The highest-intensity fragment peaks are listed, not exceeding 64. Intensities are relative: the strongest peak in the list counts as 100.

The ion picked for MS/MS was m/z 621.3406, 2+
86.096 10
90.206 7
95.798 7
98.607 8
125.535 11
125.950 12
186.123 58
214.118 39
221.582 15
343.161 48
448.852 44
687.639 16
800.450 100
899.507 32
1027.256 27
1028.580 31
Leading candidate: NVEVPVSQLEK (confidence 90%)
Modifications: none
Molecular formula: C54H92N14O19
Monoisotopic mass: 1240.6663 Da
Error: +0.3 ppm
Explained intensity: 55%
Order taken from the database: N1-V2, P5-K11
Fragment annotation: imm(L/I) = 86.096, a2 = 186.123, b2 = 214.118, b3 = 343.161, y7 = 800.450

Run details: Proteolytic enzyme: trypsin. The instrument used was LTQ Orbitrap. Processing: isotope clusters collapsed and converted to charge 1; other peaks left as measured.